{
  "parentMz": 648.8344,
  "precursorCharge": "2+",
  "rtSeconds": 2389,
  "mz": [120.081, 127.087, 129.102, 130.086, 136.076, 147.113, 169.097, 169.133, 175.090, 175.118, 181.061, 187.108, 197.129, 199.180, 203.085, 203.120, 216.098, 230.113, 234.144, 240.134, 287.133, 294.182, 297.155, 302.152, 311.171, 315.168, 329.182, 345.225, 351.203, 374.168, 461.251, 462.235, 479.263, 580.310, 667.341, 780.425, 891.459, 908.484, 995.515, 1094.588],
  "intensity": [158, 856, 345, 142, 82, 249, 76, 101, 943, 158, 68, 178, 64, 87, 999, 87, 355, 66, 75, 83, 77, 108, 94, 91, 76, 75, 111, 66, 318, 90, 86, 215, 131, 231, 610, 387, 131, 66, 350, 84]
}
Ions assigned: 147.113 y1 +K; 294.182 y2 +F; 351.203 y3 +G; 479.263 y4 +Q; 580.310 y5 +T; 667.341 y6 +S; 780.425 y7 +I; 908.484 y8 +Q; 995.515 y9 +S; 1094.588 y10 +V; 203.085 b2 +AM; 302.152 b3 +V; 129.102 y1-H2O; 130.086 y1-NH3; 461.251 y4-H2O; 462.235 y4-NH3; 891.459 y8-NH3; 175.090 a2; 169.097 internal VS-H2O; 187.108 internal VS; 216.098 internal SQ; 230.113 internal TQ; 287.133 internal TQG; 297.155 internal VSQ-H2O; 311.171 internal SQI-H2O; 315.168 internal VSQ; 329.182 internal SQI; 374.168 internal STQG; 120.081 imm F
Match: AMVSQISTQGFK 0.99
Modifications: none; Theoretical neutral mass: 1295.6544 Da; Precursor mass error: -0.1 ppm; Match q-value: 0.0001; Protein match: Ubinuclein-2 (UBN2, Q6ZU65); Protein positions: 1017-1028

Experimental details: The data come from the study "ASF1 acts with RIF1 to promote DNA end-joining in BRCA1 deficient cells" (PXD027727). The material is from Homo sapiens. Recorded for this sample: strain: HEK293T; material: cells; genotype: overexpression of SFB-tagged ASF1B; treatment: bait: SFB-ASF1B; extract: tandem affinity purification. Digested with trypsin. Instrument: Q Exactive HF (fragmentation by HCD).